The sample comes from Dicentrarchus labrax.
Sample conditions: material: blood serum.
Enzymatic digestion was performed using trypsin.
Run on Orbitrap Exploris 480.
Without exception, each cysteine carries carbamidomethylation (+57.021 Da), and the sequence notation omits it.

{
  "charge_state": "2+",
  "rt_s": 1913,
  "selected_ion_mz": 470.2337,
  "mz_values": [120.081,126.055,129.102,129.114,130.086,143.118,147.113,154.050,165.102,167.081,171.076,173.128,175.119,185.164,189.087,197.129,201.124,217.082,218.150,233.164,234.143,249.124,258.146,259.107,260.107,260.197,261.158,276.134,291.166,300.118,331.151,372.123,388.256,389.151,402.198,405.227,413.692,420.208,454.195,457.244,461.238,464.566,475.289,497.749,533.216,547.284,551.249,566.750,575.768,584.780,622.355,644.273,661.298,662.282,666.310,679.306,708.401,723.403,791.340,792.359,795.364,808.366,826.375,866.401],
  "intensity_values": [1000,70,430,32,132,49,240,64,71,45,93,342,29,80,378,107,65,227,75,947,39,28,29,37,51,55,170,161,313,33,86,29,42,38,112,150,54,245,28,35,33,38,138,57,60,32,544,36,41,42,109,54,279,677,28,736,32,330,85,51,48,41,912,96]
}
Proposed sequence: IFQMEGSK - 0.99
Molecular formula: C41H66N10O13S
Theoretical neutral mass: 938.4532 Da
Observed mass: 938.453 Da
Peaks accounted for:
147.113  y1
234.143  y2
291.166  y3
420.208  y4
551.249  y5
679.306  y6
826.375  y7
413.692  y7++
261.158  b2
129.102  y1-H2O
130.086  y1-NH3
402.198  y4-H2O
661.298  y6-H2O
662.282  y6-NH3
331.151  y6-H2O++
808.366  y7-H2O
233.164  a2
260.107  int(QM)
276.134  int(FQ)
389.151  int(QME)
120.081  immonium F